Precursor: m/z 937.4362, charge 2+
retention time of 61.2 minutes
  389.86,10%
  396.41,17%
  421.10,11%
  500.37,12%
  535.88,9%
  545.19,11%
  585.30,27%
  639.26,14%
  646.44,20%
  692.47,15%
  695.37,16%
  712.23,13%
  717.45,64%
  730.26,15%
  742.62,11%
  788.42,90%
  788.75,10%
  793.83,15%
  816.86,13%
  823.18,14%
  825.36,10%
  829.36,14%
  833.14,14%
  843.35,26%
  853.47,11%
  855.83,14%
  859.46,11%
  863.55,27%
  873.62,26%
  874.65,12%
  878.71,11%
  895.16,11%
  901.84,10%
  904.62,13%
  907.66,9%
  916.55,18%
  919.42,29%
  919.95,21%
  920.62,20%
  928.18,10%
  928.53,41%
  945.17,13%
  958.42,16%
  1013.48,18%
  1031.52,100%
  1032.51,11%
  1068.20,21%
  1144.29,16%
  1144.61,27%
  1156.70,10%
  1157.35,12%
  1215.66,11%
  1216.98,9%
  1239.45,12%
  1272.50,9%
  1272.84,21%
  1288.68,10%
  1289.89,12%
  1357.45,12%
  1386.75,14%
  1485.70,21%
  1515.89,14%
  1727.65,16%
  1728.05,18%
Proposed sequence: SEAAENGAIDGAAAEQIEK
Confidence: very strong
Also possible: none close
Modified residues: none; Explained intensity: 56%; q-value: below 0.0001; Protein match: Rab-GAP TBC domain-containing protein (AB1Y20_013312, A0AB34ILA9); Observed mass: 1872.858 Da; Stretches of unproven order: S1-E2, I17-E18
Fragment assignments: 1031.52: y(10); 788.42: y(7); 717.45: y(6); 928.53: parent-H2O^2+; 585.30: b(6)-NH3; 1144.61: y(11); 843.35: b(9); 1272.84: y(13); 1485.70: b(16); 646.44: y(5); 1013.48: y(10)-H2O; 916.55: y(9); 1727.65: b(18); 958.42: b(10); 730.26: b(8); 793.83: y(16)^2+; 829.36: y(17)^2+; 1386.75: y(14); 1515.89: y(15); 712.23: b(8)-H2O; 1157.35: b(13); 1357.45: b(15); 500.37: y(4)-NH3; 1032.51: y(10) isotope; 1215.66: y(12); 859.46: y(8); 825.36: b(9)-H2O

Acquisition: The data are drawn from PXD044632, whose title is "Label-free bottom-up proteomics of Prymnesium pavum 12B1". Organism(s): Prymnesium parvum. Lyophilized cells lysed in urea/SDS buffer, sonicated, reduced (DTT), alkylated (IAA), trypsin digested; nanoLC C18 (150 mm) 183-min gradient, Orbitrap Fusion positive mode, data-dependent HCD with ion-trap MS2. Sample details: strain: 12B1; material: lyophilized cell pellet; extract: tryptic peptides (urea/SDS lysate). Protein digestion was performed with trypsin. Instrument: Orbitrap Fusion, CID. Fragment masses are of low resolution, good to about 0.5 m/z.